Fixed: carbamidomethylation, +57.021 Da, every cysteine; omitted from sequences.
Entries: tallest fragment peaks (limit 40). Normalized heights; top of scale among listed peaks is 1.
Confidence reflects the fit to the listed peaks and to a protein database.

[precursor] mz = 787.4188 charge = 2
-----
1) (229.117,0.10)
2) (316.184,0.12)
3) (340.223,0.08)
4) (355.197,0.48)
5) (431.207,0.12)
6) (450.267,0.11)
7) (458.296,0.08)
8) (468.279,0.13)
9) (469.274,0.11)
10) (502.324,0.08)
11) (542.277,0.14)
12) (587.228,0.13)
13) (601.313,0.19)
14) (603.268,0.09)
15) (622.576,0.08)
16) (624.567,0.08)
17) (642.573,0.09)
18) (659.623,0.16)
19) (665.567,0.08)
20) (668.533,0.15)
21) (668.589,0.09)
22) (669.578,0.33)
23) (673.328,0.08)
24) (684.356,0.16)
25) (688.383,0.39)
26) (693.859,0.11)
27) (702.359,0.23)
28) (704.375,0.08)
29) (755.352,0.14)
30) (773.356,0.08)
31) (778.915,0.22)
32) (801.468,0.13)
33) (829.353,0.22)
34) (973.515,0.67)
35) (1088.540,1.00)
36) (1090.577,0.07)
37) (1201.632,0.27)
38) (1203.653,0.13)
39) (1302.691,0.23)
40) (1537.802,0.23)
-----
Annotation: [(502.324, "y4"), (688.383, "y6 +GE"), (801.468, "y7 +L"), (973.515, "y9 +GD"), (1088.540, "y10 +D"), (1201.632, "y11 +I"), (1302.691, "y12 +T"), (702.359, "y13 2+ +T"), (601.313, "b6"), (773.356, "b8 +GD"), (693.859, "y13-NH3 2+"), (355.197, "b4-H2O"), (468.279, "b5-H2O"), (755.352, "b8-H2O"), (778.915, "prec-NH3 2+"), (229.117, "internal ID"), (316.184, "internal TTI")]
Hits:
  AVTTIDGDLGELELK	secure, 99%
Modified residues: none
Bond coverage: 8 of 14
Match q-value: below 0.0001
Protein match: Translation machinery-associated protein 16 (TMA16, Q3T071)
Organism: Bos taurus

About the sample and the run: The origin of the sample is Bos taurus. The proteins underwent trypsin digestion. MS used: timsTOF.